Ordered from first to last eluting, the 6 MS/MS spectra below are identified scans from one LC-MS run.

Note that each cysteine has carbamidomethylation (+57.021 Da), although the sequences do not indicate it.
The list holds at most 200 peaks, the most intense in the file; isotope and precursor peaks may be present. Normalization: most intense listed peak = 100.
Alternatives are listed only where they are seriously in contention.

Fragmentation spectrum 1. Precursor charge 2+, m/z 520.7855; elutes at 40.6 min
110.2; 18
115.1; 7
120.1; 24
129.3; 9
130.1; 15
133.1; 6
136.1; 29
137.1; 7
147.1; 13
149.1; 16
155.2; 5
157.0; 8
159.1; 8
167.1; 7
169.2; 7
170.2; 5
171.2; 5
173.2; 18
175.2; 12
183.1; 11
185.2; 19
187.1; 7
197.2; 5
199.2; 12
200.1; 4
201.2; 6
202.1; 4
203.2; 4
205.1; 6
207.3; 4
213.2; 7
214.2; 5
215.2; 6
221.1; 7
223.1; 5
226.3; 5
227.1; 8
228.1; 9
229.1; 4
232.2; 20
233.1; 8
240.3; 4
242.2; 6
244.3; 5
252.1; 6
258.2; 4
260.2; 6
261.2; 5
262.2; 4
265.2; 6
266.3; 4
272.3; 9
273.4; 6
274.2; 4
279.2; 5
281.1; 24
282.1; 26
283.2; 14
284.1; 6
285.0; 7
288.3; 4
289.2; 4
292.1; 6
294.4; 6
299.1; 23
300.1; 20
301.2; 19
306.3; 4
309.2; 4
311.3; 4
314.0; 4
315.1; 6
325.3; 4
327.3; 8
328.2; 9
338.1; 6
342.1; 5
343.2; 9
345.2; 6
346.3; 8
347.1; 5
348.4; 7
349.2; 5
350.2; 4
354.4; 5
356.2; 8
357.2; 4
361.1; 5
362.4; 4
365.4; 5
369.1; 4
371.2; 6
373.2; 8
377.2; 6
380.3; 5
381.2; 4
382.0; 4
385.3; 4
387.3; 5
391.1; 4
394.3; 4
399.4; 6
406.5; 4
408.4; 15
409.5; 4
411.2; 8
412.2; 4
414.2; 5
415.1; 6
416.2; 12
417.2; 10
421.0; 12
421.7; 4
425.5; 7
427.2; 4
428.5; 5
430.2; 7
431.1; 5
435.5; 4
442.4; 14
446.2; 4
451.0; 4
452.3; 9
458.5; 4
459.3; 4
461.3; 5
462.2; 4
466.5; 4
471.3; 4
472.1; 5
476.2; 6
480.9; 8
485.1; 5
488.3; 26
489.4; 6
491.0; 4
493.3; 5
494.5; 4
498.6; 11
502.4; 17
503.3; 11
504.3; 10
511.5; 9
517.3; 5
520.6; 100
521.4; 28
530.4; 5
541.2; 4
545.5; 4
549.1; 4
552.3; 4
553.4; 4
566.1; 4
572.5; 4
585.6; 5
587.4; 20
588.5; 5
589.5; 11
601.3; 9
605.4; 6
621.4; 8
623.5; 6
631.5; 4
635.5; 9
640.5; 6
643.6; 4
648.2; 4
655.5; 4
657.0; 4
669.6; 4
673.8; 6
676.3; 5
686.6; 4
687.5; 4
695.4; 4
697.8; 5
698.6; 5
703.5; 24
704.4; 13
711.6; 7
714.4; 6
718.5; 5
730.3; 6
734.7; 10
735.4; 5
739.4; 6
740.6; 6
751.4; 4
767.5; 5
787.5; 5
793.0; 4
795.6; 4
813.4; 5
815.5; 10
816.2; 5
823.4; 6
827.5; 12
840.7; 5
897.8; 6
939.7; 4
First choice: SIHNFPIGR [very high]
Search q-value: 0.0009
Fragment assignments: 175.2 y1 | 232.2 y2 | 345.2 y3 | 442.4 y4 | 589.5 y5 | 703.5 y6 | 421.0 y7++ | 201.2 b2 | 452.3 b4 | 183.1 b2-H2O | 173.2 a2 | 110.2 immonium H | 120.1 immonium F | 704.4 y6 isotope

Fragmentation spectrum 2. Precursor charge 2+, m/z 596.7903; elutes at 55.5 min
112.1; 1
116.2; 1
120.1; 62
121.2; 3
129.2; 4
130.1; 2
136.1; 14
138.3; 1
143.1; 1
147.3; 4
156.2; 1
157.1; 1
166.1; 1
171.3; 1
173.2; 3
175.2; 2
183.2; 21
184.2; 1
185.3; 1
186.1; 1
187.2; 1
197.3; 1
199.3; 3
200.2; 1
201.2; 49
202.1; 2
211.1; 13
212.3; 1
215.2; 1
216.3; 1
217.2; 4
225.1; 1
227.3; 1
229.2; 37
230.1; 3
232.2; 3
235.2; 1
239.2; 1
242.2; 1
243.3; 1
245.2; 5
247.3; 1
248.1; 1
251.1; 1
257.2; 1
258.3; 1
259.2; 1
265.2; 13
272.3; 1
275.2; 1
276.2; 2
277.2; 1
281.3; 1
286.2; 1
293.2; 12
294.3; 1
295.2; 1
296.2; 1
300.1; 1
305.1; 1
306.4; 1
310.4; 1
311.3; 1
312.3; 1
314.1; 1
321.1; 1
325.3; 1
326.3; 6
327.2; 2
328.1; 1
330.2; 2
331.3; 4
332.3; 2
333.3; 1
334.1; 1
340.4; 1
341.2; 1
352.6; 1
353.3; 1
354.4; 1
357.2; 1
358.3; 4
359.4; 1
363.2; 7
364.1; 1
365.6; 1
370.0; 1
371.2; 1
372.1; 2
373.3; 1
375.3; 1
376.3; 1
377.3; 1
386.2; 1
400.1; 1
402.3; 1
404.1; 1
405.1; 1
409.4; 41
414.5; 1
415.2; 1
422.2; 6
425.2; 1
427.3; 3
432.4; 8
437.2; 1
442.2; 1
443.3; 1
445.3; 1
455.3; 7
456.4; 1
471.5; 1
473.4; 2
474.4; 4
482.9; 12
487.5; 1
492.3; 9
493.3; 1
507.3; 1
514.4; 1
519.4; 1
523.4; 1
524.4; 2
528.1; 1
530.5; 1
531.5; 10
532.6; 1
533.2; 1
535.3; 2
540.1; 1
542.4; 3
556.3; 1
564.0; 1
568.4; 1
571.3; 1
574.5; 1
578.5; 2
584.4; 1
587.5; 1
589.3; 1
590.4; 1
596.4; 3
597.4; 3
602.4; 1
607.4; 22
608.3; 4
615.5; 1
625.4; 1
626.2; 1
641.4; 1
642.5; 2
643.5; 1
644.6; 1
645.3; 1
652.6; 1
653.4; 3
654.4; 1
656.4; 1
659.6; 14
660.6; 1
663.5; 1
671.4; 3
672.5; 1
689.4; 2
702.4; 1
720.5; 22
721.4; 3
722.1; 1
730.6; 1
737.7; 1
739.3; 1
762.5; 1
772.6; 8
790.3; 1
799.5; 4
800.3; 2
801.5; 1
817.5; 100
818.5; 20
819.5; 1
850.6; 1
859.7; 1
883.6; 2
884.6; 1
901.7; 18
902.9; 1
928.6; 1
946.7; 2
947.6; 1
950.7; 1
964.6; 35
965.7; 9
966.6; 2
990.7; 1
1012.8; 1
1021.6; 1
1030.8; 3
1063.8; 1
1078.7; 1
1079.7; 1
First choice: EVFPIDESEK [very high]
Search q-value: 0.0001
Fragment assignments: 147.3 y1 | 363.2 y3 | 492.3 y4 | 607.4 y5 | 720.5 y6 | 817.5 y7 | 409.4 y7++ | 964.6 y8 | 482.9 y8++ | 229.2 b2 | 129.2 y1-H2O | 799.5 y7-H2O | 946.7 y8-H2O | 211.1 b2-H2O | 358.3 b3-H2O | 455.3 b4-H2O | 201.2 a2 | 120.1 immonium F | 359.4 b3-H2O isotope | 364.1 y3 isotope | 456.4 b4-H2O isotope | 493.3 y4 isotope | 608.3 y5 isotope | 721.4 y6 isotope | 818.5 y7 isotope | 947.6 y8-H2O isotope | 965.7 y8 isotope

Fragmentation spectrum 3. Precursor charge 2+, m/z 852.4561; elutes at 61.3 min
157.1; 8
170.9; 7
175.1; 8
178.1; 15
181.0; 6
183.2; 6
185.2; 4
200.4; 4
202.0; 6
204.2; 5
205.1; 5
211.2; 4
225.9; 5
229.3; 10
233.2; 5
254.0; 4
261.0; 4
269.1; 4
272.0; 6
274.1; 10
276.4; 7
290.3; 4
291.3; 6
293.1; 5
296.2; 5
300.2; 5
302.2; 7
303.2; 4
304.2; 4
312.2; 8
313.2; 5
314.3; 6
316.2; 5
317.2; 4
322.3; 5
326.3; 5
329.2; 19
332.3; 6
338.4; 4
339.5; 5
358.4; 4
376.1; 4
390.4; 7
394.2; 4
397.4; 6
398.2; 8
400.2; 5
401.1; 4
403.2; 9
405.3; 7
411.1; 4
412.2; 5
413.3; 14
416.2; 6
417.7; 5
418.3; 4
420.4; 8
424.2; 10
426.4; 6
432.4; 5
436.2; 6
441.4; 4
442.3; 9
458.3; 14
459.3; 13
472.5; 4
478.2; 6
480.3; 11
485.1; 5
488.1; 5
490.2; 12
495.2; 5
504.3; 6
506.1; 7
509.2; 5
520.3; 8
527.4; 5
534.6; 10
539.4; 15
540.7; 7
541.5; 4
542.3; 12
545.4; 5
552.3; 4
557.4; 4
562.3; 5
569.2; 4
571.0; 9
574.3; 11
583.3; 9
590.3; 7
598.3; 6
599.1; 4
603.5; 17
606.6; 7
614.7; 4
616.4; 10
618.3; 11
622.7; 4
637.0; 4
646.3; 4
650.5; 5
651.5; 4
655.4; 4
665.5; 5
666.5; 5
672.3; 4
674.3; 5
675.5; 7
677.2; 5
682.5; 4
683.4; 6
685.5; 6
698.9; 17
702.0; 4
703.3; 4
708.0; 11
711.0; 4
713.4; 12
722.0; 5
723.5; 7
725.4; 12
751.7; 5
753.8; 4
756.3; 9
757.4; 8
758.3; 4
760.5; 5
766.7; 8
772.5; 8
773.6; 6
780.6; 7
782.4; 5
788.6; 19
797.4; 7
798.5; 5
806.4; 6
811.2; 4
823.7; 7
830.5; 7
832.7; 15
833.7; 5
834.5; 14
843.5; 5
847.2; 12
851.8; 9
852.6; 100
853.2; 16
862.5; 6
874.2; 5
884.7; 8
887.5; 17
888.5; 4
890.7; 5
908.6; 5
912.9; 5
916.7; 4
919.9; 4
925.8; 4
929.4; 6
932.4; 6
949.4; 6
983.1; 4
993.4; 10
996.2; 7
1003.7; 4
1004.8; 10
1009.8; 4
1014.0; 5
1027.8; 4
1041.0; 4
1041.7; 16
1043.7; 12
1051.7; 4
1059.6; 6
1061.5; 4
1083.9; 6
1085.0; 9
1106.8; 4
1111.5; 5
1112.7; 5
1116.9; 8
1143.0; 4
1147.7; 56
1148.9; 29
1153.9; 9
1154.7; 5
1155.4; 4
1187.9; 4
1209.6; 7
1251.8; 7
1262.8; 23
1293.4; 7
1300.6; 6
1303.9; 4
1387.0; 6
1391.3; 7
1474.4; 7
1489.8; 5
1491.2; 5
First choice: VNDLDPYVGKPLM(ox)VK [high]
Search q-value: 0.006
Fragment assignments: 603.5 y5 | 788.6 y7 | 887.5 y8 | 1147.7 y10 | 1262.8 y11 | 329.2 b3 | 442.3 b4 | 557.4 b5 | 916.7 b8 | 312.2 b3-NH3 | 539.4 b5-H2O | 843.5 prec-H2O++

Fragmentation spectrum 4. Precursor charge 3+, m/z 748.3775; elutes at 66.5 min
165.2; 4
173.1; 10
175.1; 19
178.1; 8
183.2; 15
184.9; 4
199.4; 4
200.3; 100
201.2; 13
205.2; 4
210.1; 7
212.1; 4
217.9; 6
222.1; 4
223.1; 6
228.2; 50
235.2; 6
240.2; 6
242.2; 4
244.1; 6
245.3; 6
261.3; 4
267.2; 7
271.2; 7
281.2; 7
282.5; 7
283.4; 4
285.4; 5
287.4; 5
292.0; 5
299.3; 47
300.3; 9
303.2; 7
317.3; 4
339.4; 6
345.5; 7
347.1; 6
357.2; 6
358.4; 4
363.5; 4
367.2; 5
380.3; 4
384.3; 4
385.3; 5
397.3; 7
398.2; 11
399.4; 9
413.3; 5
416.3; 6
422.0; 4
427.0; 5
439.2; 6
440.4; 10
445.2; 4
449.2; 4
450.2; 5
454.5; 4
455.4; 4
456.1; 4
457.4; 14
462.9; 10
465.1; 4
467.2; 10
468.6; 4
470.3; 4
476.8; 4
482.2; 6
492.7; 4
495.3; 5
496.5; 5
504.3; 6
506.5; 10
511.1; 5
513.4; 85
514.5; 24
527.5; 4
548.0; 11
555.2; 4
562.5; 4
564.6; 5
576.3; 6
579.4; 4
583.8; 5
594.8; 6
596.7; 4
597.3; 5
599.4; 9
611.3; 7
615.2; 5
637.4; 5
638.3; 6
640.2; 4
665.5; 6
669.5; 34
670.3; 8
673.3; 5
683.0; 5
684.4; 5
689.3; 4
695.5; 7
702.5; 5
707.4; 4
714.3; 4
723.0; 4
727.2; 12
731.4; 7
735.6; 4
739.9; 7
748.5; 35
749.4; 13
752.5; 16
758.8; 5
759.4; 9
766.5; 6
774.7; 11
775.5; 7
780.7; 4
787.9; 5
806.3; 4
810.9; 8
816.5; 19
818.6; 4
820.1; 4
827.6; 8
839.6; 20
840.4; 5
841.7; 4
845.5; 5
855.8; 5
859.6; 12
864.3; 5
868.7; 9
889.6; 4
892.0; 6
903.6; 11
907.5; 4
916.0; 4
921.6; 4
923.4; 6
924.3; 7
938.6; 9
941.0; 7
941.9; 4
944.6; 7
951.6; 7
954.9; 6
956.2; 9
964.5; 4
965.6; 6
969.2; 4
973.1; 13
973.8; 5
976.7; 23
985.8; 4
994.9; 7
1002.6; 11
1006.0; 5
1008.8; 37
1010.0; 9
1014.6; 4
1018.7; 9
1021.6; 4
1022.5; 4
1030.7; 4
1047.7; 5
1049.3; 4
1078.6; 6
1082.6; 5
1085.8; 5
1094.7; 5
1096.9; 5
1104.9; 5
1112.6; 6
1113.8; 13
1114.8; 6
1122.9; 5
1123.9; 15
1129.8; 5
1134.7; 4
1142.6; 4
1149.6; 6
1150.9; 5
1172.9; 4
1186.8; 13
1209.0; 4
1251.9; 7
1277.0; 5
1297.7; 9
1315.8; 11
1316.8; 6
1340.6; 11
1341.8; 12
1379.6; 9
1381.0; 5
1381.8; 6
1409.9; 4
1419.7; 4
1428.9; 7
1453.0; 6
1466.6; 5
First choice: NLAVESIHETM(ox)VSM(ox)GVPLQR [very high]
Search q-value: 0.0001
Fragment assignments: 175.1 y1 | 303.2 y2 | 416.3 y3 | 513.4 y4 | 669.5 y6 | 816.5 y7 | 903.6 y8 | 1002.6 y9 | 1149.6 y10 | 1379.6 y12 | 506.5 y13+++ | 973.1 y17++ | 1008.8 y18++ | 228.2 b2 | 299.3 b3 | 398.2 b4 | 1094.7 b10 | 548.0 b10++ | 1340.6 b12 | 200.3 a2 | 514.5 y4 isotope

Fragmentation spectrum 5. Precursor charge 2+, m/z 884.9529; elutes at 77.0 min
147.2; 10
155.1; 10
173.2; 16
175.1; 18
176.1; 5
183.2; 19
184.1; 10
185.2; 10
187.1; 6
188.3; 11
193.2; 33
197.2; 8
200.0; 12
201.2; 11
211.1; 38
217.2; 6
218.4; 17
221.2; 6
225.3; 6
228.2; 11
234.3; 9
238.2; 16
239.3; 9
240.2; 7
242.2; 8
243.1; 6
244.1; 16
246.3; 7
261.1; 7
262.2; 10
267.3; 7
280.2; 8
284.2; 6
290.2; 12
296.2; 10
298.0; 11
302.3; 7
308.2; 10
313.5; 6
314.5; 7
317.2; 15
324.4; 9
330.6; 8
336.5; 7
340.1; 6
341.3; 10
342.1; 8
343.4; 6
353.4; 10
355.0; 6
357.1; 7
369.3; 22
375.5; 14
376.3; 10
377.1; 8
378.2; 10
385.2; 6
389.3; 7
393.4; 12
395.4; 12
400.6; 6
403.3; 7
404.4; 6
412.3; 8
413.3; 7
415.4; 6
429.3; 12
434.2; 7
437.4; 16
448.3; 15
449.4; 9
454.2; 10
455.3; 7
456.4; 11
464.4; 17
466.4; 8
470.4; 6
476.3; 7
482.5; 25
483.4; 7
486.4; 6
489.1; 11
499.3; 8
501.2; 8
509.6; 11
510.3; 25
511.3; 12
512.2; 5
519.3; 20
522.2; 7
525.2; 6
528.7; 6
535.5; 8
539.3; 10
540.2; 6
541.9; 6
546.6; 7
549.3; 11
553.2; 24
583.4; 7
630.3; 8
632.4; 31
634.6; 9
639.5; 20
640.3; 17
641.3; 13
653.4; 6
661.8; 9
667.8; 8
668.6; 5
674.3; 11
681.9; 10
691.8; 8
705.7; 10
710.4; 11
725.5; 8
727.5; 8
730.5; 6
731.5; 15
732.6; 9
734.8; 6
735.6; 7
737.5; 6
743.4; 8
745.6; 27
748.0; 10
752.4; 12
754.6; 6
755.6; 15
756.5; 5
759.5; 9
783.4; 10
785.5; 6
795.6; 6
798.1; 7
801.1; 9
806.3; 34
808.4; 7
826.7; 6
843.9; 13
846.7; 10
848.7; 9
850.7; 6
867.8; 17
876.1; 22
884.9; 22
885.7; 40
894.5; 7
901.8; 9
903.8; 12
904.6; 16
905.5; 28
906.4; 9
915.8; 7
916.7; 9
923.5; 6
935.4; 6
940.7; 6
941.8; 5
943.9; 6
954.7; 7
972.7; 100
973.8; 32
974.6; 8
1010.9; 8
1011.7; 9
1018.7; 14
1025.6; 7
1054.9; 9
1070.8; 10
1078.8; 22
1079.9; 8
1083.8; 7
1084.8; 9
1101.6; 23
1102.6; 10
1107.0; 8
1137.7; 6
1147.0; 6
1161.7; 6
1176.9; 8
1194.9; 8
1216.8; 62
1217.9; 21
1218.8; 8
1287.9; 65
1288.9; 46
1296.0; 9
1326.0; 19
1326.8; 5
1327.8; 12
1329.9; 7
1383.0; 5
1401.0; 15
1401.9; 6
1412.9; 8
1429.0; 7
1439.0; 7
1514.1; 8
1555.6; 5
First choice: ASPLLADEPGSVLADDAK [very high]
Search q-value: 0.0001
Fragment assignments: 147.2 y1 | 218.4 y2 | 448.3 y4 | 519.3 y5 | 632.4 y6 | 731.5 y7 | 972.7 y10 | 1101.6 y11 | 1216.8 y12 | 1287.9 y13 | 806.3 y16++ | 369.3 b4 | 482.5 b5 | 553.2 b6 | 894.5 b9 | 1137.7 b12 | 954.7 y10-H2O | 238.2 b3-H2O | 464.4 b5-H2O | 535.5 b6-H2O | 228.2 a3 | 341.3 a4 | 876.1 prec-H2O++ | 483.4 b5 isotope | 732.6 y7 isotope | 973.8 y10 isotope | 1102.6 y11 isotope | 1217.9 y12 isotope | 1288.9 y13 isotope

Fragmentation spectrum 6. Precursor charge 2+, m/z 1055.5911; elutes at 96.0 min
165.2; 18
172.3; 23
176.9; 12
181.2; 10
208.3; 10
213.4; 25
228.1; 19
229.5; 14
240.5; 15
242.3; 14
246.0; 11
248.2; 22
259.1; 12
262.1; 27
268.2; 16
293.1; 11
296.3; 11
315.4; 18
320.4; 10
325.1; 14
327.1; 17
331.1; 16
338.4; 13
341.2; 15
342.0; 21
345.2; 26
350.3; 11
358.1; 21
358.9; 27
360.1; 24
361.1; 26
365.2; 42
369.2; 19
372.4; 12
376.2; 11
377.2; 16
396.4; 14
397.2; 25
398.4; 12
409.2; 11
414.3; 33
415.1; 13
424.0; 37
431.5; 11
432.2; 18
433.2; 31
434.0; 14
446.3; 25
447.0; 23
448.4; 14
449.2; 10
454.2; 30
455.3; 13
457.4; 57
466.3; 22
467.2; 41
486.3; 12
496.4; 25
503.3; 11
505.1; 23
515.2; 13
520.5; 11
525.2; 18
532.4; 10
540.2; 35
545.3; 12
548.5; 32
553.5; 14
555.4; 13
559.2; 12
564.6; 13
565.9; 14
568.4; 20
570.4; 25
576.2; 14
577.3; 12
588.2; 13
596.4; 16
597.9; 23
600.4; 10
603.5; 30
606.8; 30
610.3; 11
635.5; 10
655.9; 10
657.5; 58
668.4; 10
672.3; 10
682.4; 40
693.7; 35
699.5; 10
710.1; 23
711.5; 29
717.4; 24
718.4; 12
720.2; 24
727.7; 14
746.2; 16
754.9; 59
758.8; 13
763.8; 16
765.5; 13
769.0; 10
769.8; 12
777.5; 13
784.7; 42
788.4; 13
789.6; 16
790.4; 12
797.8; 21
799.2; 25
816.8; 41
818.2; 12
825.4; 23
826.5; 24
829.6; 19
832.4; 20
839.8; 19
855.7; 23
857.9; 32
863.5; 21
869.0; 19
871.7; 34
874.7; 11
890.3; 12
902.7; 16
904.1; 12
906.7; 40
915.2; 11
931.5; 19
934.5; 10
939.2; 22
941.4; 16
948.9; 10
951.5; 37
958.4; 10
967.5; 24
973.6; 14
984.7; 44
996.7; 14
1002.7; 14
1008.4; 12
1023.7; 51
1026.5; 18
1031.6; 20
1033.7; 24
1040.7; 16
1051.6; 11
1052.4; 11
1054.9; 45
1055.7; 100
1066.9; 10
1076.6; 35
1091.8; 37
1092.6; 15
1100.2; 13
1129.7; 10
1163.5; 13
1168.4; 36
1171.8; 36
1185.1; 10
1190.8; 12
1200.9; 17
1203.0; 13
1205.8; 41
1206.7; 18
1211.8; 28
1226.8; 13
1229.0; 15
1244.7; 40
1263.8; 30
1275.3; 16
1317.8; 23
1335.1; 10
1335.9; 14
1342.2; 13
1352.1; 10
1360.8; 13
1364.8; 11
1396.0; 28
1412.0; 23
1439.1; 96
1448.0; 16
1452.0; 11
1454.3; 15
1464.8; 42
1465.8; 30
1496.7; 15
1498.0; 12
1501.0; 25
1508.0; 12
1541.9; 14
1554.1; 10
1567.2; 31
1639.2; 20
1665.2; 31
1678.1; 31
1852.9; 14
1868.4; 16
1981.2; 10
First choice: VASVDLSPLGTLAQTPALQTK [high]
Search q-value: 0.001
Fragment assignments: 248.2 y2 | 376.2 y3 | 657.5 y6 | 1171.8 y11 | 1439.1 y14 | 720.2 y14++ | 763.8 y15++ | 1639.2 y16 | 1040.7 b11 | 454.2 b5-H2O | 1335.9 b14-NH3 | 455.3 b5-H2O isotope

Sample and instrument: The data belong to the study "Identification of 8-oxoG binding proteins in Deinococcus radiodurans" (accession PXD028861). The sample is from Deinococcus radiodurans R1 = ATCC 13939 = DSM 20539. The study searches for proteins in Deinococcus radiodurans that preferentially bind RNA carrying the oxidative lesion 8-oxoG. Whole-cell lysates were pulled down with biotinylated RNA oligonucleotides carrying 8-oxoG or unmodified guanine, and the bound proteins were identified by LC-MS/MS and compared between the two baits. Sample details: strain: R1 (ATCC 13939); material: whole-cell lysate; genotype: wild type; treatment: 8-oxoG-modified RNA bait; medium: TGY; time: harvested at OD600 0.8; extract: RNA affinity pull-down eluate. The proteins underwent trypsin digestion. MS/MS fragmentation: HCD. Fragments were measured at unit resolution, so match them within 0.5 m/z.